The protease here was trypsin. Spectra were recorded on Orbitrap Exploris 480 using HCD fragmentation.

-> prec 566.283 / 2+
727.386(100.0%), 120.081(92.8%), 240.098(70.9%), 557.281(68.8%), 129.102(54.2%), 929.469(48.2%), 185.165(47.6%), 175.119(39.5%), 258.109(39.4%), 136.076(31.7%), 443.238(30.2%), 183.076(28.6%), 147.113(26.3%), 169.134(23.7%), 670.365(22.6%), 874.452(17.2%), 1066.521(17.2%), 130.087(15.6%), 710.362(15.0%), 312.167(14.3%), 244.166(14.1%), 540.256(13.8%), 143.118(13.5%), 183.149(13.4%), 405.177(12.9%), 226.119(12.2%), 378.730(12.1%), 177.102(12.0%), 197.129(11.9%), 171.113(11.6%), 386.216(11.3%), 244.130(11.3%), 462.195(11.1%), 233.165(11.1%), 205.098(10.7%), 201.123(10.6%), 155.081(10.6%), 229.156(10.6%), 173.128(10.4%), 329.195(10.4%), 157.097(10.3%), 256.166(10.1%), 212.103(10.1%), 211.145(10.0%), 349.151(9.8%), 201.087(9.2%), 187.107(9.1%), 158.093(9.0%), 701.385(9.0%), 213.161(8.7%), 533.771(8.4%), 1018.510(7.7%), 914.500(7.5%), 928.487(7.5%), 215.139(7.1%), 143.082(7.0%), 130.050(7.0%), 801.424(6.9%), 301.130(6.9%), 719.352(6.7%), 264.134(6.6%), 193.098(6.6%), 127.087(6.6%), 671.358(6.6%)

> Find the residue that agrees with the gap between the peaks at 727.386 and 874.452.
The gap comes to 147.066. The residue that fits is phenylalanine (F), residue mass 147.068.

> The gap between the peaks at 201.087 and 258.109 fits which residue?
A difference of 57.022 is observed; it matches glycine (G), residue mass 57.021.

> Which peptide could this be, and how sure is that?
[Acetyl]-ASGFGLNGGPGR (confidence 0.99)

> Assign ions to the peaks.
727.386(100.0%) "y8", 120.081(92.8%) "F immonium", 240.098(70.9%) "b3-H2O", 557.281(68.8%) "y6", 129.102(54.2%) "unknown", 929.469(48.2%) "unknown", 185.165(47.6%) "unknown", 175.119(39.5%) "y1", 258.109(39.4%) "b3", 136.076(31.7%) "unknown", 443.238(30.2%) "y5", 183.076(28.6%) "b2-H2O", 147.113(26.3%) "unknown", 169.134(23.7%) "unknown", 670.365(22.6%) "y7", 874.452(17.2%) "y9", 1066.521(17.2%) "unknown", 130.087(15.6%) "unknown", 710.362(15.0%) "y8-NH3", 312.167(14.3%) "y3-NH3", 244.166(14.1%) "unknown", 540.256(13.8%) "y6-NH3", 143.118(13.5%) "int. GL-CO", 183.149(13.4%) "unknown", 405.177(12.9%) "b4", 226.119(12.2%) "unknown", 378.730(12.1%) "unknown", 177.102(12.0%) "int. GF-CO", 197.129(11.9%) "unknown", 171.113(11.6%) "int. GL", 386.216(11.3%) "y4", 244.130(11.3%) "unknown", 462.195(11.1%) "b5", 233.165(11.1%) "unknown", 205.098(10.7%) "int. GF", 201.123(10.6%) "unknown", 155.081(10.6%) "int. GP", 229.156(10.6%) "unknown", 173.128(10.4%) "unknown", 329.195(10.4%) "y3", 157.097(10.3%) "unknown", 256.166(10.1%) "unknown", 212.103(10.1%) "int. GGP", 211.145(10.0%) "unknown", 349.151(9.8%) "int. SGFG", 201.087(9.2%) "b2", 187.107(9.1%) "unknown", 158.093(9.0%) "y1-NH3", 701.385(9.0%) "unknown", 213.161(8.7%) "unknown", 533.771(8.4%) "unknown", 1018.510(7.7%) "y11", 914.500(7.5%) "unknown", 928.487(7.5%) "unknown", 215.139(7.1%) "unknown", 143.082(7.0%) "unknown", 130.050(7.0%) "unknown", 801.424(6.9%) "unknown", 301.130(6.9%) "unknown", 719.352(6.7%) "unknown", 264.134(6.6%) "unknown", 193.098(6.6%) "unknown", 127.087(6.6%) "int. GP-CO", 671.358(6.6%) "unknown"

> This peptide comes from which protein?
NADH dehydrogenase [ubiquinone] iron-sulfur protein 5 (SEUCBS140593_009339, A0ABP0CX65, Sporothrix eucalyptigena), residues 2 to 13; the same sequence is also encoded elsewhere (other genes: 2).

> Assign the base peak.
The annotation at m/z 727.386 is y8, which stands for the last 8 residues (GLNGGPGR), charge 1+.

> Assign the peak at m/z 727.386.
It is y8 at m/z 727.386: the last 8 residues (GLNGGPGR), charge 1+.

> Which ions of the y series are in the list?
y1, y3, y4, y5, y6, y7, y8, y9 and y11.